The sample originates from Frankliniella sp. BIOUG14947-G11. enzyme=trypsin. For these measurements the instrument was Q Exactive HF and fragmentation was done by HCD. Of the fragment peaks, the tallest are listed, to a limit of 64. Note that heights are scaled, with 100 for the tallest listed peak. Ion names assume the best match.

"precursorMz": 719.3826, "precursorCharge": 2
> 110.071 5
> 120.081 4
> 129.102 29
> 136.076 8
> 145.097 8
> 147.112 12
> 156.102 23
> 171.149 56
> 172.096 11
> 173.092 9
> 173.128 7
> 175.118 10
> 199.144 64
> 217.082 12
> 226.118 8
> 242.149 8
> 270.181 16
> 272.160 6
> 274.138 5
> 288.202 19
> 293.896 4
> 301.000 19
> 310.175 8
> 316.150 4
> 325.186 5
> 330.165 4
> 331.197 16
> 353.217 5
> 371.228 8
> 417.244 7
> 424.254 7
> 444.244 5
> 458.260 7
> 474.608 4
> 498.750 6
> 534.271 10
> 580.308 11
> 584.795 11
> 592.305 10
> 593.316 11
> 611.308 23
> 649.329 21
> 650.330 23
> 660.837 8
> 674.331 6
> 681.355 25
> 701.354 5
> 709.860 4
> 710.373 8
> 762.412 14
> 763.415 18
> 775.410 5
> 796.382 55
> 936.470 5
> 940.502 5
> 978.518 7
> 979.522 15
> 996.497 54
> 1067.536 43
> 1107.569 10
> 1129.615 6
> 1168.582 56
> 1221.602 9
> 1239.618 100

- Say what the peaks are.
  175.118,y_1+
288.202,y_2+
417.244,y_3+
580.308,y_4+
681.355,y_5+
796.382,y_6+
996.497,y_7+
498.750,y_7++
1067.536,y_8+
534.271,y_8++
1168.582,y_9+
584.795,y_9++
1239.618,y_10+
199.144,b_2+
270.181,b_3+
371.228,b_4+
1221.602,y_10-H2O+
611.308,y_10-H2O++
660.837,y_11-H2O++
353.217,b_4-H2O+
424.254,b_5-H2O+
171.149,a_2+
710.373,parent-H2O++
145.097,int. AT-CO
173.092,int. AT
217.082,int. DT
272.160,int. AK[Lactyl]
316.150,int. K[Lactyl]D
444.244,int. ATAK[Lactyl]
136.076,imm(Y)

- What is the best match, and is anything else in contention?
  VVATAK[Lactyl]DTYELR
Match probability: 90%

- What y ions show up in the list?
  y1, y2, y3, y4, y5, y6, y7, y8, y9 and y10.

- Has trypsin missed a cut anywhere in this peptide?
  Count: 0.